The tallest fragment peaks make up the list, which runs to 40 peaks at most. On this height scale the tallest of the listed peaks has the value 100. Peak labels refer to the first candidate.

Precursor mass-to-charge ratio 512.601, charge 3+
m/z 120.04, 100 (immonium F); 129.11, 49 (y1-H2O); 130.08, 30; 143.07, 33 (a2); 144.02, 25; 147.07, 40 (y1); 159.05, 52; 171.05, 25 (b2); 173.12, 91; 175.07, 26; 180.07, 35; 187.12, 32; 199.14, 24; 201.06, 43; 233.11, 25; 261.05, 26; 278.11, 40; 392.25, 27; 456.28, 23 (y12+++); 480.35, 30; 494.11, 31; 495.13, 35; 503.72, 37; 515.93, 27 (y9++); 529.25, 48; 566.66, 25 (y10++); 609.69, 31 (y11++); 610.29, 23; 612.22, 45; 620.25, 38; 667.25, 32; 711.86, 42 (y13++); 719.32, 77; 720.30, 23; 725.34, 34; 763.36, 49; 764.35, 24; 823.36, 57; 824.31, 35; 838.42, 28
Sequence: LGFSTSGNHLDIFK - 99%
Mods: none
Chemical formula: C70H106N18O21
Bonds covered: 6 of 13
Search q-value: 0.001
Measured neutral mass: 1534.781 Da

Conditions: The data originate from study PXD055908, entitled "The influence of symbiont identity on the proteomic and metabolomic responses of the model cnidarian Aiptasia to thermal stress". Taxonomy: Exaiptasia diaphana. Experimental condition: material: host tissue fraction (symbionts removed). For digestion, trypsin was used. Instrument: Orbitrap Fusion Lumos; fragmentation: HCD. Fragment m/z values are accurate only to about 0.5.